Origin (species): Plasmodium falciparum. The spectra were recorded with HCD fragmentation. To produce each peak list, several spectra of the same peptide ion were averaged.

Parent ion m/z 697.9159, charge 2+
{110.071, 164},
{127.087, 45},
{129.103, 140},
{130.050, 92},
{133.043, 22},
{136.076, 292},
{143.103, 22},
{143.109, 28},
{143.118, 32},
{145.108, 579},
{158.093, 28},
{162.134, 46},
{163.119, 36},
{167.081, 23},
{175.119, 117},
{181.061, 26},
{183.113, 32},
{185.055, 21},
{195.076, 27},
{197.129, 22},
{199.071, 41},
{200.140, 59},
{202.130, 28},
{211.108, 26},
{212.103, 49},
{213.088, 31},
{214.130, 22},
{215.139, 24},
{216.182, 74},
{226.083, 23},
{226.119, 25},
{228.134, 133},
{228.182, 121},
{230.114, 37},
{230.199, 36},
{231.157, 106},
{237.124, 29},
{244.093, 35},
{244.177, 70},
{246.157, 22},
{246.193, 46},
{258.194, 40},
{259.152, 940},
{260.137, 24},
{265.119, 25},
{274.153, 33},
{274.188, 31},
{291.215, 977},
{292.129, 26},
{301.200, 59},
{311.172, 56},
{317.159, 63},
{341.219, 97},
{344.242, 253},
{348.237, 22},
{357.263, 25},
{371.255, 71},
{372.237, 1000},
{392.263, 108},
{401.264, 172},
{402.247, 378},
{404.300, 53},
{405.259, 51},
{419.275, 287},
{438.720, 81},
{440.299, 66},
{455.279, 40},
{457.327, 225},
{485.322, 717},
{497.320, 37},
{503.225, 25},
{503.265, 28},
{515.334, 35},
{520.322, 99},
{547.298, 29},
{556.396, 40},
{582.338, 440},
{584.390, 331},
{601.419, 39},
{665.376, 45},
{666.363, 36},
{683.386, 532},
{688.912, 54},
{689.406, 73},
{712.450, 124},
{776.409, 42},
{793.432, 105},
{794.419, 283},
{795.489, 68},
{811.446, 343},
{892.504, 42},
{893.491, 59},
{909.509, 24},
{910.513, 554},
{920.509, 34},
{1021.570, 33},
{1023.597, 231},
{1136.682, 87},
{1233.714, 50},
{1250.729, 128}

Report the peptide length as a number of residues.
Residue count: 9.

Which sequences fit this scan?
{"[iTRAQ4plex]-NIIVQTYQK[iTRAQ4plex]": "99%"}

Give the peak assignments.
| m/z | ion |
|---|---|
| 372.237 | b2 |
| 291.215 | y1 |
| 259.152 | b1 |
| 485.322 | b3 |
| 145.108 | tag ion |
| 910.513 | y6 |
| 683.386 | y4 |
| 582.338 | y3 |
| 402.247 | y2-NH3 |
| 811.446 | y5 |
| 584.390 | b4 |
| 136.076 | imm. Y |
| 419.275 | y2 |
| 794.419 | y5-NH3 |
| 344.242 | a2 |
| 1023.597 | y7 |
| 457.327 | a3 |
| 401.264 | y2-H2O |
| 228.134 | int VQ |
| 712.450 | b5 |
| 231.157 | a1 |
| 793.432 | y5-H2O |
| 341.219 | int IVQ |
| 1136.682 | y8 |
| 689.406 | p-NH3(2+) |
| 795.489 | b6-H2O |
| 200.140 | int VQ-CO |
| 893.491 | y6-NH3 |
| 688.912 | p-H2O(2+) |
| 212.103 | int QT-H2O |
| 665.376 | y4-H2O |
| 892.504 | y6-H2O |
| 556.396 | a4 |
| 230.114 | int QT |
| 666.363 | y4-NH3 |
| 274.188 | y1-NH3 |
| 237.124 | int TY-CO |
| 292.129 | int YQ |
| 265.119 | int TY |

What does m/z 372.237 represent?
Ion b2 is the peak at m/z 372.237: the first 2 residues (NI), charge 1+.

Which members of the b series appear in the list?
b1, b2, b3, b4 and b5.